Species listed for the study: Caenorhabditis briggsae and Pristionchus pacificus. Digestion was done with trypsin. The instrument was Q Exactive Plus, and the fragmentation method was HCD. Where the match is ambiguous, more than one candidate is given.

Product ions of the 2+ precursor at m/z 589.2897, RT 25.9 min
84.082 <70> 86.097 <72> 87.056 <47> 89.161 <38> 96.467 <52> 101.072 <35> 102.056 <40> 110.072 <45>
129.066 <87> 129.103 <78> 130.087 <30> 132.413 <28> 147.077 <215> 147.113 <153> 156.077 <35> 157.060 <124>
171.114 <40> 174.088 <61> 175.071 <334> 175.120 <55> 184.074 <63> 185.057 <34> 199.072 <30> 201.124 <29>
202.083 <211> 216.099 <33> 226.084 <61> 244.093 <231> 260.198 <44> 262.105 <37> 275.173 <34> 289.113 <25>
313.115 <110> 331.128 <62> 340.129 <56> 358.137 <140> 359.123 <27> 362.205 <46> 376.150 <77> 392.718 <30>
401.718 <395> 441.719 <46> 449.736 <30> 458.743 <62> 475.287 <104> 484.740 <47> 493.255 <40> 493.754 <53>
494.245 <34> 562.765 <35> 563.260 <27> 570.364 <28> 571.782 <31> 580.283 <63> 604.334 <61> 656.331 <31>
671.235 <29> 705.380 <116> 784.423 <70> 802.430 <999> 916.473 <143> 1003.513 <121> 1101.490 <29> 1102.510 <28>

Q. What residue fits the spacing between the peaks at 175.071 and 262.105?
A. The residue matching the gap of 87.034 is serine (S), residue mass 87.032.

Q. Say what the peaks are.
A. immonium K-NH3 = 84.082, immonium L/I = 86.097, immonium N = 87.056, immonium E = 102.056, y1-H2O = 129.103, y1-NH3 = 130.087, a2 = 147.077, y1 = 147.113, b2-H2O = 157.060, int SN-CO = 174.088, b2 = 175.071, int SN-H2O = 184.074, int SN = 202.083, int NT = 216.099, b3-H2O = 244.093, y2 = 260.198, b3 = 262.105, int SSN = 289.113, b4-H2O = 358.137, b4-NH3 = 359.123, b4 = 376.150, y7-H2O^2 = 392.718, y7^2 = 401.718, y8-H2O^2 = 449.736, y8^2 = 458.743, y4 = 475.287, y9-H2O^2 = 493.255, precursor-H2O^2 = 580.283, y5 = 604.334, int PTENTL = 656.331, y6 = 705.380, y7-H2O = 784.423, y7 = 802.430, y8 = 916.473, y9 = 1003.513

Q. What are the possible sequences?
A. SSSNPTENTLK
Match confidence: confident
Alternative assignments: none in contention

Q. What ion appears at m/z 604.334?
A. Assignment for m/z 604.334: y5, i.e. the last 5 residues (ENTLK), charge 1+.

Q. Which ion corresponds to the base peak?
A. The signal at m/z 802.430 is annotated y7: the last 7 residues (PTENTLK), charge 1+.

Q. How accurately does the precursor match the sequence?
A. The m/z calculates to 589.2884, so the error is +2.2 ppm.

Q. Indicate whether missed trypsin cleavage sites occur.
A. It has none.